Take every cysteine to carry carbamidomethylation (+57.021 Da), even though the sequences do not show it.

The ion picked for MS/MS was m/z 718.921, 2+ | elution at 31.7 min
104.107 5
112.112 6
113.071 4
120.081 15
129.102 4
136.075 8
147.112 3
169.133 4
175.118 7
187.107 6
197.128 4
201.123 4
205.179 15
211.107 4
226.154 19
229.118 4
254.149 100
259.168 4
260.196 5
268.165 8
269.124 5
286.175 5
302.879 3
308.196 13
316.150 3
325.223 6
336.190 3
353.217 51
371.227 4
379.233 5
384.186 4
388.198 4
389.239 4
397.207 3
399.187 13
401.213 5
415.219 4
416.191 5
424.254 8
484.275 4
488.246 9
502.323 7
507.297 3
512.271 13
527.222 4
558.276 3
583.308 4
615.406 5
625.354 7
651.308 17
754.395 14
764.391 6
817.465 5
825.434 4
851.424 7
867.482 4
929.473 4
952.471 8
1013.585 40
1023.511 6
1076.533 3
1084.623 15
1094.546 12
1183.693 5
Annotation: 147.112 is y1, 260.196 is y2, 389.239 is y3, 502.323 is y4, 615.406 is y5, 817.465 is y7, 1013.585 is y9, 507.297 is y9++, 1084.623 is y10, 1183.693 is y11, 254.149 is b2, 353.217 is b3, 424.254 is b4, 129.102 is y1-H2O, 371.227 is y3-H2O, 336.190 is b3-NH3, 112.112 is a1, 226.154 is a2, 325.223 is a3, 169.133 is int. PV-CO, 187.107 is int. VS, 197.128 is int. PV, 201.123 is int. DI-CO, 229.118 is int. DI, 268.165 is int. VAP, 316.150 is int. SDI, 399.187 is int. PVSD, 415.219 is int. VSDI, 512.271 is int. PVSDI, 625.354 is int. PVSDII
Potential peptides:
#1 [Delta:H(2)C(2)]-LNVAPVSDIIEIK (fairly high, 85%)
Protein match: Electron transfer flavoprotein subunit alpha, mitochondrial (Etfa, Q99LC5)
Species: Mus musculus
Order taken from the database: L1-N2, P5-V6, S7-D8

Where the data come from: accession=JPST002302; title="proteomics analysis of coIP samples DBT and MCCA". The sample was obtained from Mus musculus. Sample details: treatment: anti-MCCA antibody pull-down. Digestion protease: trypsin. Instrument: Q Exactive (fragmentation by HCD).